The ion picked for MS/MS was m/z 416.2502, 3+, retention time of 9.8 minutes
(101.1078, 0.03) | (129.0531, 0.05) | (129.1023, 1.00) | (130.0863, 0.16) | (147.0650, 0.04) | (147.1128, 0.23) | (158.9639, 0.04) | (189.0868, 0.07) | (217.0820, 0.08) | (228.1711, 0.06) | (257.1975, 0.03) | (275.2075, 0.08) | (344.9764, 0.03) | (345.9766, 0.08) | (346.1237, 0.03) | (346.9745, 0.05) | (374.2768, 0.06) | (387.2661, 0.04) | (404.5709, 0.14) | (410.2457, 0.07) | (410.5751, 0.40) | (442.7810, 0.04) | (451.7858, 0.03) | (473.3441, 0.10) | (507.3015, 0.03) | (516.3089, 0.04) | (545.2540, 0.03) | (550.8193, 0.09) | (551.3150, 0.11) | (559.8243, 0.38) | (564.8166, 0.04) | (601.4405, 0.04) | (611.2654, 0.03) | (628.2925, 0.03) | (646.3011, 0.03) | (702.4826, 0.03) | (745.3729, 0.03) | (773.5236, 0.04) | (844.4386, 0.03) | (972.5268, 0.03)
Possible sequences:
#1 KSEEATKVVKK | 99%
Modified residues: none
Molecular formula: C54H99N15O18
Precursor mass error: -0.4 ppm
Intensity explained: 85%
Bond coverage: 10 of 10
Stretches of unproven order: none
Assignments:
| m/z | ion |
|---|---|
| 129.1023 | y1-H2O+ |
| 410.5751 | p-NH3+++ |
| 559.8243 | y10++ |
| 147.1128 | y1+ |
| 130.0863 | y1-NH3+ |
| 551.3150 | y10-NH3++ |
| 473.3441 | y4+ |
| 550.8193 | b10++ |
| 217.0820 | internal SE |
| 275.2075 | y2+ |
| 410.2457 | p-H2O+++ |
| 189.0868 | internal SE-CO |
| 228.1711 | internal KV |
| 374.2768 | y3+ |
| 442.7810 | y8-H2O++ |
| 516.3089 | y9++ |
| 773.5236 | y7+ |
| 601.4405 | y5+ |
| 387.2661 | y7++ |
| 507.3015 | y9-H2O++ |
| 346.1237 | internal SEE |
| 702.4826 | y6+ |
| 972.5268 | b9+ |
| 257.1975 | y2-H2O+ |
| 628.2925 | b6-H2O+ |
| 101.1078 | a1+ |
| 451.7858 | y8++ |
| 646.3011 | b6+ |
| 545.2540 | b5+ |

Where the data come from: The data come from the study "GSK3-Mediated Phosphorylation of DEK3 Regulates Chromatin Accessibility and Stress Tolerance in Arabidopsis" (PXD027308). The sample was sourced from Arabidopsis thaliana. Conditions of this sample: material: seedling nuclei; time: 10 days old; genotype: DEK3 T313D-GFP (phospho-mimic); treatment: GFP immunoprecipitation; extract: anti-GFP pull-down of cross-linked nuclear extract. Proteins were digested with trypsin. Instrument: Q Exactive; fragmentation: HCD.